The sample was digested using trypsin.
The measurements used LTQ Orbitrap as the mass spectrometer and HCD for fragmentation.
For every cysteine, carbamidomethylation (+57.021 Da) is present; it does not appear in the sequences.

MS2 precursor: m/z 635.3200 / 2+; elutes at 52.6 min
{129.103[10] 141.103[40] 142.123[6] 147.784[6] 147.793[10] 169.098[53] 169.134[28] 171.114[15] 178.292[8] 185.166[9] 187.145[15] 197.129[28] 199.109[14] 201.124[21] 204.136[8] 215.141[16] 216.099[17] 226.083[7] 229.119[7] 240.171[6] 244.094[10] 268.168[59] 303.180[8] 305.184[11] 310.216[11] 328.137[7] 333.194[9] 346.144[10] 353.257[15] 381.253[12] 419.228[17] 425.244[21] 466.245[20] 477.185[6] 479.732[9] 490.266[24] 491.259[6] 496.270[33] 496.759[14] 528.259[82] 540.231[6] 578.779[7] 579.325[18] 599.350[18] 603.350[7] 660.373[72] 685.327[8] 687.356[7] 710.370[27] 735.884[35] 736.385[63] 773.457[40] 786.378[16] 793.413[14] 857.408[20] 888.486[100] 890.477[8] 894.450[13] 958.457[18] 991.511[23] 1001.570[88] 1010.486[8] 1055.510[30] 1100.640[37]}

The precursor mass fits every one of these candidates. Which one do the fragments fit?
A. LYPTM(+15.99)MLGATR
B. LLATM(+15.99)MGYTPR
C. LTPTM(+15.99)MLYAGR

Pick C, LTPTM(+15.99)MLYAGR.

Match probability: 98%
Fragment ions:
ion	m/z
a2+	187.145
b2-H2O+	197.129
b2+	215.141
y3+	303.180
PTM(+15.99)-H2O internal	328.137
PTM(+15.99) internal	346.144
y4+	466.245
PTM(+15.99)M internal	477.185
y8++	479.732
y9++	528.259
y10++	578.779
y5+	579.325
y6+	710.370
y7-CH4SO+	793.413
y7+	857.408
y8+	958.457
y9-CH4SO+	991.511
y9+	1055.510
Apparently also in the isolation window: APVIDIGIANTGK, 2+, precursor 634.86. Ions: b2+ 169.098, y2+ 204.136, b3+ 268.168, y3+ 305.184, b4+ 381.253, y4+ 419.228, y5+ 490.266, y6+ 603.350, y7+ 660.373, y8+ 773.457, y9+ 888.486, y10+ 1001.570, y11+ 1100.640